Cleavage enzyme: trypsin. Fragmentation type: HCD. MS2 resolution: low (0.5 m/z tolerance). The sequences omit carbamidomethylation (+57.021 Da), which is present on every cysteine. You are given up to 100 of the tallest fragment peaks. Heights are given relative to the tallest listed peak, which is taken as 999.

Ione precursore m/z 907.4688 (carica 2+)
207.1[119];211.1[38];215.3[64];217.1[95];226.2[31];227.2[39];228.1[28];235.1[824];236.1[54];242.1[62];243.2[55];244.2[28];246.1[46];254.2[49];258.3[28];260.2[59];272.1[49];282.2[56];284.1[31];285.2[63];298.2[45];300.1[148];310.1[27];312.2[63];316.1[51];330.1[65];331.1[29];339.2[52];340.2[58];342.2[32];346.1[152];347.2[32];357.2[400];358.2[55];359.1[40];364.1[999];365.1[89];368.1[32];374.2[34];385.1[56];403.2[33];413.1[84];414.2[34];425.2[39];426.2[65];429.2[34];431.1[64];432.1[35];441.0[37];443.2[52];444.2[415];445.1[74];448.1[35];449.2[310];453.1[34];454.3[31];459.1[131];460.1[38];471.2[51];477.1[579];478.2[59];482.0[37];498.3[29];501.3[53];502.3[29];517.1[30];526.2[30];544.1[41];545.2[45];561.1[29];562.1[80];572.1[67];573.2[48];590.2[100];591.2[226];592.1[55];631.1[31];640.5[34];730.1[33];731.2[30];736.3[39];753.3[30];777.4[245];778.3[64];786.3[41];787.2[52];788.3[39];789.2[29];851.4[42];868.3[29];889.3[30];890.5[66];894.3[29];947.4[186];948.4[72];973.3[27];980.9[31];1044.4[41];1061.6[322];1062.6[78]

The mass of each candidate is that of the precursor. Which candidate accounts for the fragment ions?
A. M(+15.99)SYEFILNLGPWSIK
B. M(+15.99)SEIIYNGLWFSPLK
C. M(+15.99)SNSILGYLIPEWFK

Answer: B (M(+15.99)SEIIYNGLWFSPLK). Matched b and y ions: 4 for A, 13 for B and 1 for C.

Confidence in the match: very strong, 99%
Assignments:
207.1 → a2
217.1 → b2-H2O
235.1 → b2
260.2 → y2
339.2 → y3-H2O
340.2 → y3-NH3
346.1 → b3-H2O
357.2 → y3
358.2 → y3 iso1
364.1 → b3
365.1 → b3 iso1
426.2 → y4-H2O
444.2 → y4
445.1 → y4 iso1
449.2 → a4
459.1 → b4-H2O
460.1 → b4-H2O iso1
477.1 → b4
478.2 → b4 iso1
562.1 → a5
590.2 → b5
591.2 → y5
592.1 → y5 iso1
753.3 → b6
777.4 → y6
778.3 → y6 iso1
890.5 → y7
947.4 → y8
948.4 → y8 iso1
1061.6 → y9
1062.6 → y9 iso1